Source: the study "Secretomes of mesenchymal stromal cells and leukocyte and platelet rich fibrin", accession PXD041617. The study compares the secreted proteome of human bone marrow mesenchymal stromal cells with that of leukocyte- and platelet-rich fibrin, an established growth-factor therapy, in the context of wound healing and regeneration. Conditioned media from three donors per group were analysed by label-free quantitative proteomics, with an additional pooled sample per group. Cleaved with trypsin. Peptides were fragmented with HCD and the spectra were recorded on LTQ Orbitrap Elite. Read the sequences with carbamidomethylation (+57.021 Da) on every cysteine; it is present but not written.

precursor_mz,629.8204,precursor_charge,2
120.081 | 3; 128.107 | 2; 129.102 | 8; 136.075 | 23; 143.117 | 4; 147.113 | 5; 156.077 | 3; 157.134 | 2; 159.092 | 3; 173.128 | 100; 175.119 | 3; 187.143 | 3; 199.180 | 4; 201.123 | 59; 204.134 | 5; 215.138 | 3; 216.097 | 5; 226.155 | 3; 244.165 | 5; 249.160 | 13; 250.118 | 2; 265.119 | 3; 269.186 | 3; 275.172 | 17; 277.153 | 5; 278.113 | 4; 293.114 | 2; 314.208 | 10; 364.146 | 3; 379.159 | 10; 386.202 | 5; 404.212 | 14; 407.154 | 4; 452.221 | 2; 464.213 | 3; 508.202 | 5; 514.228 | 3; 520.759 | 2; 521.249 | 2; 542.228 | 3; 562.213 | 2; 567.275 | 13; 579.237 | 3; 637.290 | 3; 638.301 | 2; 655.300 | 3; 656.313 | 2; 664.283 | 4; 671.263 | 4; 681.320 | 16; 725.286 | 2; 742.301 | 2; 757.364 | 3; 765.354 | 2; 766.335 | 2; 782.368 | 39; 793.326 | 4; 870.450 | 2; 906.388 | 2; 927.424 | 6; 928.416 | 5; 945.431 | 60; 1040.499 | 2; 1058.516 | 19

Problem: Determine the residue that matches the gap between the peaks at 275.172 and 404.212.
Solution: The separation is 129.040, consistent with glutamate (E) at residue mass 129.043.

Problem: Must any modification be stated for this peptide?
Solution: No, none.

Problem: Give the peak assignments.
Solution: 129.10 [y1-H2O], 136.08 [imm Y], 147.11 [y1], 173.13 [a2], 201.12 [b2], 204.13 [y2], 216.10 [int TN], 249.16 [int IY-CO], 250.12 [int NY-CO], 265.12 [int YT], 275.17 [y3], 277.15 [int IY], 278.11 [int NY], 293.11 [int YE], 314.21 [b3], 379.16 [int YTN], 386.20 [y4-H2O], 404.21 [y4], 407.15 [int NYE], 464.21 [y8-H2O^2], 508.20 [int TNYE], 520.76 [y9-H2O^2], 521.25 [y9-NH3^2], 542.23 [int YTNY], 567.28 [y5], 681.32 [y6], 782.37 [y7], 927.42 [y8-H2O], 945.43 [y8], 1040.50 [y9-H2O], 1058.52 [y9]

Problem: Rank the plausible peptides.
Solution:
  SLIYTNYEAGK (confident, 99%)

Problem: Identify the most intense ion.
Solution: The m/z 173.128 peak is a2, meaning the first 2 residues (SL), charge 1+, minus CO.